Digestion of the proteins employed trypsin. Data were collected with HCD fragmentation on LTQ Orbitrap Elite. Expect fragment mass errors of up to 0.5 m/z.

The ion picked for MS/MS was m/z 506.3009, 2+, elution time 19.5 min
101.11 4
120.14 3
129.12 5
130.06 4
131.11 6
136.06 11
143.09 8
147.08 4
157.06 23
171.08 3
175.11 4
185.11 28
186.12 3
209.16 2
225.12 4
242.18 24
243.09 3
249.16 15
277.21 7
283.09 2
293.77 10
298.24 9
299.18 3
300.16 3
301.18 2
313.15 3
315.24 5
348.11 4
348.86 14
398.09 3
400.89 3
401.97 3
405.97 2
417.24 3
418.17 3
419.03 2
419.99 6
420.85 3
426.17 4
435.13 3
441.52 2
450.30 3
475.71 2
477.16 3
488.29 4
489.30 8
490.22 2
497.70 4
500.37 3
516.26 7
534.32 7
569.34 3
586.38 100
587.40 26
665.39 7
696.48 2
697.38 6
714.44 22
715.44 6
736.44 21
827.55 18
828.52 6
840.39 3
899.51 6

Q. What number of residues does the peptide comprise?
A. Number of residues: 10.

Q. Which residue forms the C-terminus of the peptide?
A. Residue: arginine (R).

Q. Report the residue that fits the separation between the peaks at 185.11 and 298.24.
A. Observed 113.13, residue mass 113.08, matched to leucine or isoleucine (L/I).

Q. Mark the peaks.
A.
- y1 +R, 175.11
- y5, 489.30
- y6 +P, 586.38
- y6++, 293.77
- y7 +Q, 714.44
- y8 +I, 827.55
- b2 +AI, 185.11
- b3 +I, 298.24
- y6-NH3, 569.34
- y7-NH3, 697.38
- y7-H2O++, 348.86
- y1-H2O or a2, 157.06
- y5 M+1, 490.22
- y6 M+1, 587.40
- y7 M+1, 715.44
- y8 M+1, 828.52

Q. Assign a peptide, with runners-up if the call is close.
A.
1) AIIQPGGSIR, probability 0.95

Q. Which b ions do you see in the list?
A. b2 and b3.

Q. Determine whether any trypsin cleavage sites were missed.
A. None were missed.

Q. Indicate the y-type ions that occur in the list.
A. y1, y5, y6, y7 and y8.

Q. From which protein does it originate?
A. Bifunctional purine biosynthesis protein PurH (purH, B8I490, Ruminiclostridium cellulolyticum), residues 480 to 489 (not unique: other genes encoding it, 1).